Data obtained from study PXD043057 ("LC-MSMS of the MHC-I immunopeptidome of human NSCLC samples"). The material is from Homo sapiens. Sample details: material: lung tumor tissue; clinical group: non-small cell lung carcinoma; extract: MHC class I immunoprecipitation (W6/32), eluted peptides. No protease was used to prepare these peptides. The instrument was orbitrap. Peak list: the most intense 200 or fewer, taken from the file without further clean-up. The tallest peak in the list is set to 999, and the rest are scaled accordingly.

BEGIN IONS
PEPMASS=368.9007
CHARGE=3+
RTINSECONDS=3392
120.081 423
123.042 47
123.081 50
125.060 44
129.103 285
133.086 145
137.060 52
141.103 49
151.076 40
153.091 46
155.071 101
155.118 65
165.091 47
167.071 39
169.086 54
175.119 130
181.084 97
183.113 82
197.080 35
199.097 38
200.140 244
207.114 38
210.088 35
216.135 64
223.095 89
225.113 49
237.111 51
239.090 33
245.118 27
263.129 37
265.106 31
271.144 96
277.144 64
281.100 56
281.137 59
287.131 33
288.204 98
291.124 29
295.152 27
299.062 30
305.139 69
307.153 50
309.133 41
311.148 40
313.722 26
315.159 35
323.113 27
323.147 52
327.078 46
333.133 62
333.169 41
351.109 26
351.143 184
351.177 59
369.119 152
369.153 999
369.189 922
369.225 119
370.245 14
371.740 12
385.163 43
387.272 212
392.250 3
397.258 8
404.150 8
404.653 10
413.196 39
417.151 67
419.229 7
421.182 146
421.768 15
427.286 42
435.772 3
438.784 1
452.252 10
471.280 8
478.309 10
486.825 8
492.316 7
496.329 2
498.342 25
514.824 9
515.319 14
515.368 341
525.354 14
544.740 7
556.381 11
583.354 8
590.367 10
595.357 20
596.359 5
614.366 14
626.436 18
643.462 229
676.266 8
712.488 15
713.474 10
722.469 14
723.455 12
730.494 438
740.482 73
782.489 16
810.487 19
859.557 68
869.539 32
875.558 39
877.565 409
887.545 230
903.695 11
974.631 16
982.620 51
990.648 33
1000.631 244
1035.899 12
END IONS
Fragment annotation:
175.119 y_1
288.204 y_2
387.272 y_3
515.368 y_4
643.462 y_5
730.494 y_6
877.565 y_7
990.648 y_8
498.342 y_4-NH3
626.436 y_5-NH3
313.722 y_5-NH3^2
712.488 y_6-H2O
713.474 y_6-NH3
859.557 y_7-H2O
486.825 y_8-H2O^2
200.140 a_2
120.081 immonium F
Call: NIFSKKVLR, almost certain
Molecular formula: C51H89N15O12 | Calculated monoisotopic mass: 1103.6815 Da | Error: -1.1 ppm | Explained intensity: 30% | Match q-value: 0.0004 | Protein's organism: Homo sapiens | Observed mass: 1103.680 Da